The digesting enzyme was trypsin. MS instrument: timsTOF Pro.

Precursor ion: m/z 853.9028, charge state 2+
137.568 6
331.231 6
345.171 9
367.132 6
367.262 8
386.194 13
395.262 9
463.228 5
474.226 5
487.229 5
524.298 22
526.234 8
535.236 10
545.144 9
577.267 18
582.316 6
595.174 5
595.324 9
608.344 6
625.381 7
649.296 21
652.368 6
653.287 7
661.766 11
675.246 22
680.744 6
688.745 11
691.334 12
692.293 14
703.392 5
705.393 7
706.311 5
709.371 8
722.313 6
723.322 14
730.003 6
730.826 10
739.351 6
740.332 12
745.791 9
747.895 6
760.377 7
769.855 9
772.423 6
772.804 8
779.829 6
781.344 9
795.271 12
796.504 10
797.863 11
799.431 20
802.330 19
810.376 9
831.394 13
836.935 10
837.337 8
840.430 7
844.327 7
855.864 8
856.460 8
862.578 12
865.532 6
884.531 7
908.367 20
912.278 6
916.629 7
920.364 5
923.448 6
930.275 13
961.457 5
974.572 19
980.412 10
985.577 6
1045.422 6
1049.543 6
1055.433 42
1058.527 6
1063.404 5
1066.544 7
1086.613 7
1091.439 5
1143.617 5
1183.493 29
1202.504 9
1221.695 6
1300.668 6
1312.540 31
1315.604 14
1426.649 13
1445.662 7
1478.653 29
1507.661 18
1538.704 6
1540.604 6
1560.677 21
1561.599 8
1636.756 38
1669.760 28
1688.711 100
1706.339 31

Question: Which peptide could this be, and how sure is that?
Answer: APLLEQFTDDWESR
ID confidence: 99%

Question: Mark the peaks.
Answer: 395.262: b4+, 524.298: b5+, 577.267: y4+, 652.368: b6+, 692.293: y5+, 769.855: y12++, 799.431: b7+, 908.367: y7+, 1055.433: y8+, 1183.493: y9+, 1312.540: y10+, 1445.662: b12+, 1538.704: y12+

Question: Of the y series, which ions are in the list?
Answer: y4, y5, y7, y8, y9, y10 and y12.

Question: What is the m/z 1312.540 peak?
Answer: m/z 1312.540: y10+, the last 10 residues (EQFTDDWESR), charge 1+.

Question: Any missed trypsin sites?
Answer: No site was missed.